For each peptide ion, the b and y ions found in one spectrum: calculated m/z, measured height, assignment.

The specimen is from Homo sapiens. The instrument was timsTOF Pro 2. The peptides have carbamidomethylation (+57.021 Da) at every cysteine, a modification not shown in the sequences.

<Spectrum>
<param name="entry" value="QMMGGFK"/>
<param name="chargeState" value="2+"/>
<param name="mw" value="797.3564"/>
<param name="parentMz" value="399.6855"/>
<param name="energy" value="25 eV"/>
<mz>294.181 351.203 408.224 505.190 539.265 670.305</mz>
<intensity>0.16 0.25 0.25 0.75 1.00 0.16</intensity>
<label>"y2" "y3" "y4" "b5" "y5" "y6"</label>
</Spectrum>

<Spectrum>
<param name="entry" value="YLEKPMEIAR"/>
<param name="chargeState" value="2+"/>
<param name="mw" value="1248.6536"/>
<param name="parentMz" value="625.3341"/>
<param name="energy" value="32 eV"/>
<mz>277.155 359.240 406.197 488.283 534.292 619.323 716.376 844.471 891.428 973.514 1004.512 1075.549 1086.598</mz>
<intensity>0.06 0.05 0.10 0.06 0.13 0.06 1.00 0.14 0.05 0.08 0.04 0.09 0.09</intensity>
<label>"b2" "y3" "b3" "y4" "b4" "y5" "y6" "y7" "b7" "y8" "b8" "b9" "y9"</label>
</Spectrum>

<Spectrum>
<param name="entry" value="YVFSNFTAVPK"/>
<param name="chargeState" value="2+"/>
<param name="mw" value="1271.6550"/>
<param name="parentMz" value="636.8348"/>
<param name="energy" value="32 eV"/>
<mz>244.166 263.139 410.207 414.271 515.319 611.282 662.387 758.351 776.430 859.398 863.462 930.436 1010.531 1029.504 1109.599 1126.557</mz>
<intensity>0.14 0.14 0.35 0.10 0.21 0.35 0.21 0.22 0.26 0.18 0.65 0.10 1.00 0.12 0.21 0.04</intensity>
<label>"y2" "b2" "b3" "y4" "y5" "b5" "y6" "b6" "y7" "b7" "y8" "b8" "y9" "b9" "y10" "b10"</label>
</Spectrum>

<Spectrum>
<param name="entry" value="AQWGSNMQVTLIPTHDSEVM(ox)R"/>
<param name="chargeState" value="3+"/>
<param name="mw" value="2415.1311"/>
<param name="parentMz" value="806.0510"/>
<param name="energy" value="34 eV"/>
<mz>386.182 443.204 445.195 530.236 544.245 600.788 637.297 644.279 657.330 707.853 752.324 757.388 775.319 821.417 886.937 889.383 903.378 943.959 987.475 990.431 998.465 1002.446 1015.985 1087.484 1109.025 1121.517 1200.568 1216.578 1313.652 1329.662</mz>
<intensity>0.29 0.40 0.43 0.26 0.50 0.26 0.42 0.40 0.49 0.40 0.30 0.43 0.17 0.07 0.26 0.30 0.25 0.34 0.16 0.32 0.32 0.17 0.73 0.41 1.00 0.34 0.13 0.14 0.10 0.13</intensity>
<label>"b3" "b4" "y7++" "b5" "y9++" "y10++" "y5" "b6" "y11++" "y12++" "y6" "y13++" "b7" "y14++" "y15++" "y7" "b8" "y16++" "y17++" "y8" "b18++" "b9" "y18++" "y9" "y19++" "b20++" "y10" "b11" "y11" "b12"</label>
</Spectrum>

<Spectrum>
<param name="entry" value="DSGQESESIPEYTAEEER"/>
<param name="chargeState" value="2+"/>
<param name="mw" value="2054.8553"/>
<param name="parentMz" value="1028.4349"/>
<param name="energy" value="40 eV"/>
<mz>433.204 517.189 562.247 604.221 633.284 733.263 734.332 820.296 897.395 933.380 1026.438 1030.432 1123.490 1159.475 1236.574 1322.538 1323.606 1452.649 1539.681 1668.724</mz>
<intensity>0.30 0.34 0.31 0.18 0.22 0.38 0.51 0.15 0.14 0.66 0.20 0.16 1.00 0.42 0.27 0.07 0.32 0.26 0.23 0.28</intensity>
<label>"y3" "b5" "y4" "b6" "y5" "b7" "y6" "b8" "y7" "b9" "y8" "b10" "y9" "b11" "y10" "b12" "y11" "y12" "y13" "y14"</label>
</Spectrum>

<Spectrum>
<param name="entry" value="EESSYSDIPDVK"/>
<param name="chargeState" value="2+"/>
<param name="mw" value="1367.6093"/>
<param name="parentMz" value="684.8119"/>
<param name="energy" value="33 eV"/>
<mz>246.181 259.092 346.124 361.208 433.157 458.261 571.345 683.252 686.372 773.404 798.279 911.363 936.467 1023.499 1110.531 1123.443</mz>
<intensity>0.42 0.57 0.29 0.40 0.28 1.00 0.13 0.32 0.35 0.40 0.12 0.06 0.25 0.29 0.06 0.53</intensity>
<label>"y2" "b2" "b3" "y3" "b4" "y4" "y5" "b6" "y6" "y7" "b7" "b8" "y8" "y9" "y10" "b10"</label>
</Spectrum>

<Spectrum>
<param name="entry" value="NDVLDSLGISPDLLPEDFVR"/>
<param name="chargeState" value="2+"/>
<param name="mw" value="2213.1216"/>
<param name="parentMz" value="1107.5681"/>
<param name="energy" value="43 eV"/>
<mz>329.146 421.256 442.230 536.283 557.257 644.289 665.325 757.373 762.378 814.394 875.462 927.478 1014.510 1111.563 1200.626 1287.658 1339.674 1400.742 1452.758 1457.763</mz>
<intensity>0.30 0.14 0.06 0.23 0.45 0.26 0.15 0.50 1.00 0.13 0.19 0.43 0.46 0.22 0.23 0.48 0.05 0.44 0.25 0.27</intensity>
<label>"b3" "y3" "b4" "y4" "b5" "b6" "y5" "b7" "y6" "b8" "y7" "b9" "b10" "b11" "y10" "y11" "b13" "y12" "b14" "y13"</label>
</Spectrum>

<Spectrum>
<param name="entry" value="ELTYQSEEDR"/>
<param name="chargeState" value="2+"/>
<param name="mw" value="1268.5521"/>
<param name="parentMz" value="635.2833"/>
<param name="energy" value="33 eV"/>
<mz>243.134 290.146 344.182 419.188 507.245 548.231 635.263 635.304 722.336 763.322 851.378 926.385 1027.433 1140.517</mz>
<intensity>0.04 0.26 0.31 0.24 0.08 0.15 0.71 0.20 0.07 1.00 0.06 0.53 0.45 0.08</intensity>
<label>"b2" "y2" "b3" "y3" "b4" "y4" "y5" "b5" "b6" "y6" "b7" "y7" "y8" "y9"</label>
</Spectrum>

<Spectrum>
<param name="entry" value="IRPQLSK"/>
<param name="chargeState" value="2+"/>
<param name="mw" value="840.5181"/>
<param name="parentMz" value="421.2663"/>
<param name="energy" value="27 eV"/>
<mz>234.145 270.192 347.229 475.287 495.304 572.340 608.388 695.420 728.441</mz>
<intensity>0.37 0.28 0.11 0.21 0.34 0.05 0.40 1.00 0.62</intensity>
<label>"y2" "b2" "y3" "y4" "b4" "y5" "b5" "b6" "y6"</label>
</Spectrum>

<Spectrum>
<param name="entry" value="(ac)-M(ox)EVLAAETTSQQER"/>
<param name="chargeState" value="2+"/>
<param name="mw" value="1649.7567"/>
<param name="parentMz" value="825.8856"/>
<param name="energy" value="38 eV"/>
<mz>304.162 319.096 418.164 432.220 531.248 560.279 602.285 647.311 673.323 748.358 802.365 849.406 903.413 978.449 1049.486 1120.523 1233.607 1332.675 1347.610 1461.718</mz>
<intensity>0.27 0.47 0.88 0.25 0.98 0.36 0.65 0.46 0.55 0.71 0.12 1.00 0.16 0.25 0.19 0.46 0.22 0.08 0.19 0.08</intensity>
<label>"y2" "b2" "b3" "y3" "b4" "y4" "b5" "y5" "b6" "y6" "b7" "y7" "b8" "y8" "y9" "y10" "y11" "y12" "b12" "y13"</label>
</Spectrum>